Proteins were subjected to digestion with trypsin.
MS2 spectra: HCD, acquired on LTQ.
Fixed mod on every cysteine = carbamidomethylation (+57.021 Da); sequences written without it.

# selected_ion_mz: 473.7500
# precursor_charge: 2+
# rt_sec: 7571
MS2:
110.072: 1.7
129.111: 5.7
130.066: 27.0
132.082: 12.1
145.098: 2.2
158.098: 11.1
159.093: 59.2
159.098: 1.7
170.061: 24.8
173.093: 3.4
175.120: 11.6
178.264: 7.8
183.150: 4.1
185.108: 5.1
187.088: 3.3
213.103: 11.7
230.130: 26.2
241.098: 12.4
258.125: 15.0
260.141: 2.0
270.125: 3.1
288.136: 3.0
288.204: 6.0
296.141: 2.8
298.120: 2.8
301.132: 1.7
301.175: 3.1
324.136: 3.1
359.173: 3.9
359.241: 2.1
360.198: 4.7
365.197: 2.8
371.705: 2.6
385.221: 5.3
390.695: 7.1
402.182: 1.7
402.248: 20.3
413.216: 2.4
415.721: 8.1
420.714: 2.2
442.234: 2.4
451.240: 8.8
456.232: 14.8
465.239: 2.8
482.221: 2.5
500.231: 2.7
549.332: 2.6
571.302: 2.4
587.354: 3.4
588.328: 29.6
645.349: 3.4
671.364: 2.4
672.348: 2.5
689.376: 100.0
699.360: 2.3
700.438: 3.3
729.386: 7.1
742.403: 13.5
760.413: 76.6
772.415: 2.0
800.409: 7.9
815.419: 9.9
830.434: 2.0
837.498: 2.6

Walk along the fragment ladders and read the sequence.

A neutral mass of 945.485 Da follows from the precursor at m/z 473.7500 with charge 2+.

Beginning at water plus a proton (19.018), read the y ions from the C-terminus:
y1 175.120: +156.102 = R
y2 288.204: +113.084 = L/I
y3 402.248: +114.044 = N
y4 588.328: +186.080 = W
y5 689.376: +101.048 = T
y6 760.413: +71.037 = A
The gap from the last y ion to the whole peptide (MH+) is 186.08, which corresponds to W

Starting from a proton (1.007), the b series reads from the N-terminus:
b2 258.125: +257.118 = a gap that could be A + W, or E + K, or E + Q
b3 359.173: +101.048 = T

The matched peptide is WATWNLR, calculated mass 945.482 Da. The ladders do not distinguish L from I.

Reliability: very strong, 99%
Fragment matches: 689.376 is y5; 760.413 is y6; 159.093 is immonium W; 588.328 is y4; 230.130 is a2; 402.248 is y3; 258.125 is b2; 742.403 is y6-H2O; 175.120 is y1; 288.204 is y2; 385.221 is y3-NH3; 359.173 is b3; 173.093 is internal AT; 270.125 is internal TW-H2O; 288.136 is internal TW; 465.239 is p-NH3(2+); 371.705 is y6-H2O(2+); 672.348 is y5-NH3; 671.364 is y5-H2O; 571.302 is y4-NH3; 145.098 is internal AT-CO; 260.141 is internal TW-CO; 301.132 is internal WN; 402.182 is internal TWN